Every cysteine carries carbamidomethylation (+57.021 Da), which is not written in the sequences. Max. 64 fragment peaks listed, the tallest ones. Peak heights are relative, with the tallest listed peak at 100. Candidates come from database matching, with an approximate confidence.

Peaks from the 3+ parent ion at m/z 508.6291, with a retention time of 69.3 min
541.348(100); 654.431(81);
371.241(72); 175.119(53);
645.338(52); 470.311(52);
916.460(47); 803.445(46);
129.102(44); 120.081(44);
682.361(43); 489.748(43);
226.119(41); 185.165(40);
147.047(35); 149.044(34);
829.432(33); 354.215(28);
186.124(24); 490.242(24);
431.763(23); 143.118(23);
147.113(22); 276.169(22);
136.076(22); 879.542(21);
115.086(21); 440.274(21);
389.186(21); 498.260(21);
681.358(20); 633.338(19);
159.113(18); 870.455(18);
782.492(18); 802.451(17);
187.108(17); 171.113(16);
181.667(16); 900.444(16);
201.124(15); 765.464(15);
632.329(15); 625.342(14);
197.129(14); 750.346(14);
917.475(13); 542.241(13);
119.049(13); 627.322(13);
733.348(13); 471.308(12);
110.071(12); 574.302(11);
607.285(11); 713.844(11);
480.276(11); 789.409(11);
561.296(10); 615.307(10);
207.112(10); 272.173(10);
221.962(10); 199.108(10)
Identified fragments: 175.119 [y1], 371.241 [y3], 470.311 [y4], 541.348 [y5], 654.431 [y6], 782.492 [y7], 879.542 [y8], 440.274 [y8^2], 186.124 [b2], 354.215 [b4], 574.302 [b6], 645.338 [b7], 870.455 [b9], 765.464 [y7-17], 431.763 [y8-17^2], 120.081 [b3-18^2], 627.322 [b7-18], 143.118 [int. AV-28], 171.113 [int. AV], 197.129 [int. VP], 226.119 [int. PQ], 389.186 [int. APYG], 136.076 [immonium Y]
Suggested sequence: GKAPYGAPQLAVPVR
Confidence: 99%
Modified residues: none
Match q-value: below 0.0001
Neutral mass: 1522.865 Da
Stretches of unproven order: G1-K2, A3-P4, Y5-G6, P13-V14

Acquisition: The sample was prepared from Mycobacterium tuberculosis H37Rv. The proteins had been digested by trypsin. Instrument used: Orbitrap Eclipse.